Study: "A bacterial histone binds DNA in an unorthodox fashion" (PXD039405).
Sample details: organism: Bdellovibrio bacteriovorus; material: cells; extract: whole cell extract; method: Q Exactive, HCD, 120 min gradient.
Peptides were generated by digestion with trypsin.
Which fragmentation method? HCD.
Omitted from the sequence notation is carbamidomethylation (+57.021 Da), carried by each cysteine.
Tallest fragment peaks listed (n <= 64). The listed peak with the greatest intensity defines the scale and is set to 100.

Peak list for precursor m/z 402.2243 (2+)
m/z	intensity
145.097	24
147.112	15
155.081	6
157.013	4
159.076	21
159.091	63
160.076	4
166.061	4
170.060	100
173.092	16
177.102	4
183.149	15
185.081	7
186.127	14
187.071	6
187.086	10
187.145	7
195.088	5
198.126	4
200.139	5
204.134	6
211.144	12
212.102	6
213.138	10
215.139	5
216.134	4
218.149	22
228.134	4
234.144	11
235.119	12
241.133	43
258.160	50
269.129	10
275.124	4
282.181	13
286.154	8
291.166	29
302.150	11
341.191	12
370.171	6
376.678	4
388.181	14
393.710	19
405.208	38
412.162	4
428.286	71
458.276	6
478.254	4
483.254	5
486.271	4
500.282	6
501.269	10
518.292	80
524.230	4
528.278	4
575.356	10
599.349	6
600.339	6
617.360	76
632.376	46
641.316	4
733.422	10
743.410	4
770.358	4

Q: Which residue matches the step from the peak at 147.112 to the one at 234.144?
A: A residue mass of 87.032, that of serine (S), matches the observed gap of 87.032.

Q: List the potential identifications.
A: WVLNGSK - secure, 99%

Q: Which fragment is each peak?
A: y5 518.292 | y6 617.360 | Imm-W 159.091 | a2 258.160 | y4 405.208 | y3 291.166 | precursor-17(2+) 393.710 | y1 147.112 | y4-17 388.181 | y2 234.144 | y5-17 501.269 | b2 286.154 | y5-18 500.282 | y6-17 600.339 | y6-18 599.349 | int LN-28 200.139 | int LN 228.134 | y2-18 216.134

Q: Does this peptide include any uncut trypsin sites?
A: Count: 0.

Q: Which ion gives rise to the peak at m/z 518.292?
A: m/z 518.292 corresponds to y5, i.e. the last 5 residues (LNGSK), charge 1+.

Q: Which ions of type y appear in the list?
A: y1, y2, y3, y4, y5 and y6.

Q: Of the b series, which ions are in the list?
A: b2.